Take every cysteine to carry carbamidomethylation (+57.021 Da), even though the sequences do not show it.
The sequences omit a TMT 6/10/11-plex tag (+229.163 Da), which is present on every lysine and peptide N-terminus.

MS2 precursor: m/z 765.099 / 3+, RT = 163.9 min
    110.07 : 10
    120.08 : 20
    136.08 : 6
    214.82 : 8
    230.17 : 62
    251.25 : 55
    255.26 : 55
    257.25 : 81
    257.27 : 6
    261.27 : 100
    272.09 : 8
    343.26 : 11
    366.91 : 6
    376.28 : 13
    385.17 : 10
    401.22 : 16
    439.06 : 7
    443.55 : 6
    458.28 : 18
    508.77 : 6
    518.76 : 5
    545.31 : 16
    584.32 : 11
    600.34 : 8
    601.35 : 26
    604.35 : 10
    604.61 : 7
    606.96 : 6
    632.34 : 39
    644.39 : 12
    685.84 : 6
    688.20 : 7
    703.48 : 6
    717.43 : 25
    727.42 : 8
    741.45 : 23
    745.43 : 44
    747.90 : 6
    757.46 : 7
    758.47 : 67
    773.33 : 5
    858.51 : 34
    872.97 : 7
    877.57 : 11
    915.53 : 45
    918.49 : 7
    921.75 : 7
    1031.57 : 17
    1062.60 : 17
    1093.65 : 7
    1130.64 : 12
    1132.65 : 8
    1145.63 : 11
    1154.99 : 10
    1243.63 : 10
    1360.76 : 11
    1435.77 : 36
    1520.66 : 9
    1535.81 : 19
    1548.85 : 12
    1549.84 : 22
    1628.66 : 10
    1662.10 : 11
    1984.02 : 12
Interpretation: LDSSILGFTVSADPERK
Estimated confidence: 99%
Not ruled out: none
Mods: only the fixed ones
Formula: C96[13C]8H171N23[15N]2O32
Calculated mass: 2292.2731 Da
Intensity explained: 51%
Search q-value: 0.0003
Source protein: PERQ amino acid-rich with GYF domain-containing protein (MGAL_10B014791, A0A8B6E2A2)
Species: Mytilus galloprovincialis
Precursor neutral mass: 2292.275 Da
Order taken from the database: S11-D13, P14-R16
Fragment ions: 758.47 = y4, 230.17 = whole tag, 915.53 = b7, 745.43 = b5, 632.34 = b4, 1435.77 = y11, 858.51 = b6, 717.43 = a5, 741.45 = y4-NH3, 1549.84 = y12 isotope, 120.08 = imm. F, 1535.81 = b13, 458.28 = b2, 1031.57 = y7, 1062.60 = b8, 545.31 = b3, 376.28 = y1, 644.39 = y3-NH3, 1548.85 = y12, 1130.64 = y8, 1145.63 = b9-H2O, 343.26 = b1, 1360.76 = y10-H2O, 604.35 = a4, 727.42 = b5-H2O

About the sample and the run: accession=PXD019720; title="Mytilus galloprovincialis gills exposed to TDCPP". Material from Mytilus galloprovincialis was analysed. Sample conditions: run type: fraction series; material: gills; mixed conditions: control, solvent control (acetone) and TDCPP 10 µg/L at 7 and 28 days; extract: high pH reversed-phase peptide fraction; fraction: fraction 6. Digestion enzyme: trypsin. Spectrometer: LTQ Orbitrap Elite.